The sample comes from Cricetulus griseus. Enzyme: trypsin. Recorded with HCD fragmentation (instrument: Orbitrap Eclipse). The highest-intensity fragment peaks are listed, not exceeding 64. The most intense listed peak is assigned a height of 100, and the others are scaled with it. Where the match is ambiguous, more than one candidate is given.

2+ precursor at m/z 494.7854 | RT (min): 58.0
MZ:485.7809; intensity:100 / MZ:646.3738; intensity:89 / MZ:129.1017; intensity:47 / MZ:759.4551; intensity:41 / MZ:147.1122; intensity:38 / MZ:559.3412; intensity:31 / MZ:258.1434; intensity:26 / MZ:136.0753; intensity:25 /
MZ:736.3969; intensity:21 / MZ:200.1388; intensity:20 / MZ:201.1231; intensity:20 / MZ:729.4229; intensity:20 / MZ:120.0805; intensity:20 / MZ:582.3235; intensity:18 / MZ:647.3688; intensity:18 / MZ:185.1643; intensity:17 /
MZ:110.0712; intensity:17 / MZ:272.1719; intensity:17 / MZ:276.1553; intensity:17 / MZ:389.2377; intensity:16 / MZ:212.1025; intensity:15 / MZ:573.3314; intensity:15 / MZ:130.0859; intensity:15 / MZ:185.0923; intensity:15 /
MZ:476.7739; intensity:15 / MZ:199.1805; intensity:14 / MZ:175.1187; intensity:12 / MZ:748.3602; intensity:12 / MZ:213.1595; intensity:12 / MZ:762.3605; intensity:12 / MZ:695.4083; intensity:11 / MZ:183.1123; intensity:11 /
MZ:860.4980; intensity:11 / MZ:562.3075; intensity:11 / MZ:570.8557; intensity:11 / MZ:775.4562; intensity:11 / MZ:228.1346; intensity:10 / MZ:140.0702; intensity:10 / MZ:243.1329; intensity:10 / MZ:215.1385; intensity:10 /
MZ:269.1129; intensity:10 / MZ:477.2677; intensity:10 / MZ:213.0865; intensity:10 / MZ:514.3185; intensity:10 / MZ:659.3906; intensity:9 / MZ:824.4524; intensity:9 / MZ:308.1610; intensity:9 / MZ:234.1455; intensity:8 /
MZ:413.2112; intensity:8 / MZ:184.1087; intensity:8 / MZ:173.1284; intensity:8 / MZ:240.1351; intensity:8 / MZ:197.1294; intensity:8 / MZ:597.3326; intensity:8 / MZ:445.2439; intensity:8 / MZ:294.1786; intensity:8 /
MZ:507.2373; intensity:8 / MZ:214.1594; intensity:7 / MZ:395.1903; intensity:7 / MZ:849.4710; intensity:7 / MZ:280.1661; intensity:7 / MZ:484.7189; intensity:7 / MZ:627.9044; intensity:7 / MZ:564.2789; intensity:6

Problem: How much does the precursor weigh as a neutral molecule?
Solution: It comes to 987.556 Da, via (m/z − 1.00728) × 2.

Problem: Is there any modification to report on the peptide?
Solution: No modifications to list.

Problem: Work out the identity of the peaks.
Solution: [(147.11, "y1 +K"), (276.16, "y2 +E"), (389.24, "y3 +L"), (559.34, "y5 +GI"), (646.37, "y6 +S"), (759.46, "y7 +I"), (860.50, "y8 +T"), (129.10, "y1-H2O"), (130.09, "y1-NH3"), (258.14, "y2-H2O"), (212.10, "b2-H2O"), (213.09, "b2-NH3"), (582.32, "b6-H2O"), (695.41, "b7-H2O"), (824.45, "b8-H2O"), (485.78, "p-H2O^2"), (173.13, "internal-IS-CO"), (183.11, "internal-IS-H2O"), (197.13, "internal-TI-H2O"), (201.12, "internal-IS"), (215.14, "internal-TI"), (243.13, "internal-LE")]

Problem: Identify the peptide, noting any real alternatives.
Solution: QTISGILEK, confident, 99%

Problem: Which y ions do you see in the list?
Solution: y1, y2, y3, y5, y6, y7 and y8.

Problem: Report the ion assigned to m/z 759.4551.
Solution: That peak, m/z 759.4551, is y7: the last 7 residues (ISGILEK), charge 1+.

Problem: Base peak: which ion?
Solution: Peak m/z 485.7809 -> p-H2O^2: the whole peptide after loss of water.